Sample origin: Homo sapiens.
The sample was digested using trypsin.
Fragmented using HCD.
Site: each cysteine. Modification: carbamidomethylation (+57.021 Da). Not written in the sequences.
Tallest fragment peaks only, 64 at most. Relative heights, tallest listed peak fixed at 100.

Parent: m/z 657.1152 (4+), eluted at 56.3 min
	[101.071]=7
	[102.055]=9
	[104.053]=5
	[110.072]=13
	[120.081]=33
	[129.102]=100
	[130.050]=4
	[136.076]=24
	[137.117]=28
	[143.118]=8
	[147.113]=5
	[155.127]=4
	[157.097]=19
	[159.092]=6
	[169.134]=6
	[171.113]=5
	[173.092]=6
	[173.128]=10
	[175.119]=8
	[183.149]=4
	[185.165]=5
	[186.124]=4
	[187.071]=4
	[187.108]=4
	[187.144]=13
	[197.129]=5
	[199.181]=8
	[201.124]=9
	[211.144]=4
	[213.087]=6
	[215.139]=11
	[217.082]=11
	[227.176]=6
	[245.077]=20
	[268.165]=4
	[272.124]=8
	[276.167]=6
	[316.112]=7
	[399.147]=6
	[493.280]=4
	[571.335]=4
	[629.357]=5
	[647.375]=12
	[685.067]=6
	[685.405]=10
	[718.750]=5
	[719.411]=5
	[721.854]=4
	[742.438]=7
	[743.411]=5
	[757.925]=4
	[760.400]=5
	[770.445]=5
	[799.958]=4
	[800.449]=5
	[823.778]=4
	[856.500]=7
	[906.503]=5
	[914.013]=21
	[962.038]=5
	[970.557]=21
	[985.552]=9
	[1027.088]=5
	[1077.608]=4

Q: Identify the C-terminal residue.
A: Lysine, i.e. K.

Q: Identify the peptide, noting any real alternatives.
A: GVDEATIIDILTKRN[Deamidated]NAQRQQIK [95%]

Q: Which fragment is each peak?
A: 147.113 (y1) | 985.552 (y8) | 493.280 (y8^2) | 743.411 (y12^2) | 799.958 (y13^2) | 856.500 (y14^2) | 571.335 (y14^3) | 914.013 (y15^2) | 970.557 (y16^2) | 647.375 (y16^3) | 1027.088 (y17^2) | 685.067 (y17^3) | 718.750 (y18^3) | 823.778 (y21^3) | 157.097 (b2) | 272.124 (b3) | 962.038 (y16-NH3^2) | 129.102 (a2) | 173.092 (AT internal) | 187.144 (TI-CO internal) | 197.129 (TI-H2O internal) | 199.181 (II-CO internal) | 215.139 (TI internal) | 217.082 (DE-CO internal) | 227.176 (II internal) | 245.077 (DE internal) | 316.112 (DEA internal) | 101.071 (immonium Q) | 102.055 (immonium E) | 685.405 (y17^3+i)

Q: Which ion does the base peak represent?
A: That peak, m/z 129.102, is a2: the first 2 residues (GV), charge 1+, minus CO.

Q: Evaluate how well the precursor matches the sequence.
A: Calculation gives m/z 657.1134, hence an error of +2.7 ppm.

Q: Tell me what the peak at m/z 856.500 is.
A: That peak, m/z 856.500, is y14^2: the last 14 residues (ILTKRNNAQRQQIK), charge 2+.

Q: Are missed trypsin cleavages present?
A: Uncut after K13, R14 and R19; total 3.